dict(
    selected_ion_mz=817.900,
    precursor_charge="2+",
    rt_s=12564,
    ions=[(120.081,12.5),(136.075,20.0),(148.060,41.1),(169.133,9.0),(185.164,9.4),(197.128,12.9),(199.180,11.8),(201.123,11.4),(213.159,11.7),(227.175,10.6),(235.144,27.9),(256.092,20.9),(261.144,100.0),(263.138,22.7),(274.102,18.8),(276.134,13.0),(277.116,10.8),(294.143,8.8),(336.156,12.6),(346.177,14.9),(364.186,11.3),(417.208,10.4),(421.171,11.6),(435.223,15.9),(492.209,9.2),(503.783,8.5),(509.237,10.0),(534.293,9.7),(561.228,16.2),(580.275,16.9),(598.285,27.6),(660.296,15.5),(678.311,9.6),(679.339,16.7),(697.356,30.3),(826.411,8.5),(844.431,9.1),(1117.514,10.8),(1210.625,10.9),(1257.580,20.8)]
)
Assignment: YVTYAVFTGDASILD (fairly high, 90%)
Modified residues: none; Share of listed intensity explained: 50%; Precursor neutral mass: 1633.785 Da
Assignments: {"120.081": "immonium F", "136.075": "immonium Y", "235.144": "a(2)", "256.092": "internal TGD-H2O", "263.138": "b(2)", "274.102": "internal TGD", "336.156": "internal TYA", "346.177": "b(3)-H2O", "364.186": "b(3)", "421.171": "internal FTGD", "435.223": "internal VTYA", "509.237": "b(4)-H2O", "580.275": "b(5)-H2O", "598.285": "b(5)", "679.339": "b(6)-H2O", "697.356": "b(6)", "826.411": "b(7)-H2O", "844.431": "b(7)", "1117.514": "b(10)", "1257.580": "b(12)-H2O"}

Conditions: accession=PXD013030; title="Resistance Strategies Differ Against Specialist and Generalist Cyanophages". Proteins were cut into peptides with trypsin. Instrument: Q Exactive, HCD.